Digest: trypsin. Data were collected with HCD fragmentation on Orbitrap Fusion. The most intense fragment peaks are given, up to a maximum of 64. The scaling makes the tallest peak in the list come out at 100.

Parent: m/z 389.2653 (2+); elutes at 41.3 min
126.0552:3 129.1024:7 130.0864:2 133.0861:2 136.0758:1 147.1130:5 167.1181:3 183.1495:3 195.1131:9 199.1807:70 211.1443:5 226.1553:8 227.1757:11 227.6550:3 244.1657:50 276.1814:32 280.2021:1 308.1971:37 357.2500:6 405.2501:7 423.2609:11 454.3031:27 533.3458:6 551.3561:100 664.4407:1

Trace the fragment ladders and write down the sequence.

The neutral mass is 776.516 Da for the 2+ precursor at m/z 389.2653.

Reading the y ions from the C-terminus, with water plus a proton (19.018) as the start:
y1 147.1130: +128.0952 = K
y2 244.1657: +97.0527 = P
y3 357.2500: +113.0843 = L/I
y4 454.3031: +97.0531 = P
y5 551.3561: +97.0530 = P
y6 664.4407: +113.0846 = L/I
Subtract the last y ion from the whole peptide (MH+): 113.08 = L/I

The peptide that matches is LLPPLPK, with a calculated mass of 776.516 Da. Note that the steps do not separate L from I.

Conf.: 0.99
Assigned peaks: 551.3561 [y5] | 199.1807 [a2] | 244.1657 [y2] | 308.1971 [LPP internal] | 276.1814 [y5^2] | 454.3031 [y4] | 227.1757 [b2] | 195.1131 [PP internal] | 226.1553 [y2-H2O] | 129.1024 [y1-H2O] | 405.2501 [PPLP internal] | 357.2500 [y3] | 211.1443 [LP internal] | 147.1130 [y1] | 183.1495 [LP-CO internal] | 167.1181 [PP-CO internal] | 227.6550 [y4^2] | 130.0864 [y1-NH3] | 664.4407 [y6]